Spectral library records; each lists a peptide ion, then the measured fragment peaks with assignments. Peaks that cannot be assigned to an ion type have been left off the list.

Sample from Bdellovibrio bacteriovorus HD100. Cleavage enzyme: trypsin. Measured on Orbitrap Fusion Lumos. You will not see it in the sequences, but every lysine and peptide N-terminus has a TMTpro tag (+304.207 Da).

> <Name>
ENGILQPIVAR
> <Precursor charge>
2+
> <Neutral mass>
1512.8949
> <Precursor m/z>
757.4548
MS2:
175.119;0.44 = y1
229.130;0.09 = y2-NH3
246.156;0.15 = y2
305.213;0.32 = cleaved tag
310.214;0.11 = internal-PIV
328.198;0.12 = y3-NH3
381.247;0.08 = internal-PIVA
406.261;0.15 = a1
434.256;0.48 = b1
538.336;0.20 = y5-NH3
548.299;0.16 = b2
555.359;0.70 = y5
605.321;0.40 = b3
683.418;0.24 = y6
690.410;0.17 = a4
718.404;0.95 = b4
748.450;0.19 = precursor-H2O++
748.939;0.50 = precursor-NH3++
796.503;0.34 = y7
831.491;0.57 = b5
909.591;0.09 = y8
931.550;0.10 = a6
959.546;0.92 = b6
966.607;0.42 = y9
1063.629;0.13 = y10-NH3
1080.652;1.00 = y10
1169.690;0.09 = b8
$$$$
Conf.: 0.99

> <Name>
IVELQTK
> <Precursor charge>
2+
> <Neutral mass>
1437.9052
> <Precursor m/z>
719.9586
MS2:
305.214;0.54 = cleaved tag
390.303;0.35 = a1
418.298;1.00 = b1
451.320;0.56 = y1
517.367;0.36 = b2
534.360;0.07 = y2-H2O
552.369;0.40 = y2
646.408;0.52 = b3
663.406;0.13 = y3-NH3
680.427;0.38 = y3
711.446;0.07 = precursor-NH3++
759.492;0.48 = b4
793.509;0.38 = y4
887.550;0.33 = b5
922.553;0.33 = y5
988.607;0.16 = b6
1021.624;0.51 = y6
$$$$
Conf.: 0.99

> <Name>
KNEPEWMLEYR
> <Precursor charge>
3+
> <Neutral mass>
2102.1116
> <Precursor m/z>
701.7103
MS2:
305.215;0.18 = cleaved tag
321.155;0.09 = y2-NH3
338.182;0.84 = y2
369.263;0.12 = b1++
413.182;0.07 = internal-PEW
426.283;0.15 = b2++
490.805;0.60 = b3++
560.255;0.05 = internal-EWML
580.309;0.11 = y4
603.852;0.45 = b5++
696.037;0.07 = precursor-NH3+++
696.892;0.42 = b6++
711.347;0.20 = y5
762.412;0.31 = b7++
818.954;0.10 = b8++
883.474;0.17 = b9++
897.427;0.39 = y6
1123.524;1.00 = y8
1234.554;0.08 = y9-H2O
1252.556;0.09 = y9
1366.607;0.25 = y10
$$$$
Conf.: 0.99

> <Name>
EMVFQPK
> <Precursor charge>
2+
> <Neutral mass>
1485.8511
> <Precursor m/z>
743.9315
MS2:
305.214;0.27 = cleaved tag
406.262;0.14 = a1
434.257;0.70 = b1
451.320;1.00 = y1
537.301;0.08 = a2
548.372;0.46 = y2
565.297;0.36 = b2
636.368;0.05 = a3
659.405;0.07 = y3-NH3
664.364;0.17 = b3
734.921;0.13 = precursor-H2O++
811.433;0.16 = b4
823.497;0.07 = y4
939.489;0.25 = b5
1053.593;0.29 = y6
$$$$
Conf.: 0.99

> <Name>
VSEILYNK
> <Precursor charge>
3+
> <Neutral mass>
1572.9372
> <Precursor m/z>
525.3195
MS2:
136.075;0.37 = imm(Y)
278.113;0.03 = internal-YN
305.214;0.10 = cleaved tag
356.202;0.01 = y3-NH3++
364.717;0.01 = y3++
376.288;0.03 = a1
404.283;0.14 = b1
451.319;0.33 = y1
473.304;0.04 = b2-H2O
491.314;0.10 = b2
548.335;0.09 = y2-NH3
565.362;0.52 = y2
592.362;0.09 = a3
602.345;0.08 = b3-H2O
620.357;1.00 = b3
705.445;0.12 = a4
711.396;0.05 = y3-NH3
715.430;0.01 = b4-H2O
728.425;0.28 = y3
733.441;0.73 = b4
818.530;0.02 = a5
841.509;0.04 = y4
846.524;0.22 = b5
$$$$
Conf.: 0.99